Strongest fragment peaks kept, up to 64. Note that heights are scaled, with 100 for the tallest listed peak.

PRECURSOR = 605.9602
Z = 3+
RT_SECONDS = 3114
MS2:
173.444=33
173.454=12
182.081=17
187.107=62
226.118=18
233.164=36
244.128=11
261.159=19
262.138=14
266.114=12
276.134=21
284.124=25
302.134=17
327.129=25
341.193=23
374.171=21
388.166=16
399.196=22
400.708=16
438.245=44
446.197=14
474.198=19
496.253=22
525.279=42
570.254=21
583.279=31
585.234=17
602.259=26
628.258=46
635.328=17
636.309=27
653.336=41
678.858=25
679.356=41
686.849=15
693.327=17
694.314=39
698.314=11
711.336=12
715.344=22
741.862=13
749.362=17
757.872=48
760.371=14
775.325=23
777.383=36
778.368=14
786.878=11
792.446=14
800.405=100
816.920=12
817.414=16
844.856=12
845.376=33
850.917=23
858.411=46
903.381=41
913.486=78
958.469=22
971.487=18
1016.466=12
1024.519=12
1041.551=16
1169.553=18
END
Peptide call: DK(cm)PDNFQLFQSPHGK
ID confidence: 0.70
Observed mass: 1814.859 Da
Ions assigned: y7 800.405 | y8 913.486 | y2-NH3 187.107 | y13²⁺ 757.872 | b5 628.258 | y4 438.245 | y5 525.279 | b7 903.381 | y6 653.336 | int LF-CO 233.164 | y6-NH3 636.309 | int PDNFQ 602.259 | b2-H2O 284.124 | int PDN 327.129 | b6 775.325 | y14²⁺ 850.917 | y3 341.193 | int PDNFQL 715.344 | int FQ 276.134 | int LF 261.159 | int PDNF 474.198 | b2 302.134 | y6-H2O 635.328 | y13-NH3²⁺ 749.362 | y7²⁺ 400.708 | y9 1041.551 | b6²⁺ 388.166 | b8 1016.466 | y9-NH3 1024.519

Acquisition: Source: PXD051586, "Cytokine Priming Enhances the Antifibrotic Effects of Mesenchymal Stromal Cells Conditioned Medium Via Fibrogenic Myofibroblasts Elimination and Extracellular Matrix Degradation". The sample originates from Homo sapiens. The study tests whether conditioned medium from human adipose-derived mesenchymal stromal cells promotes fibrosis resolution in vitro, and whether cytokine priming of the cells enhances this effect. The secreted proteome of resting and cytokine-primed stromal cell conditioned medium from four donors was profiled by label-free LC-MS/MS. Conditioned medium concentrated on 3 kDa filters, protein quantified by Bradford, trypsin digestion; label-free LC-MS/MS on Ultimate 3000 HPLC with Orbitrap Fusion; Mascot search against human SwissProt. The protease here was trypsin. Instrument for these spectra: Orbitrap Fusion.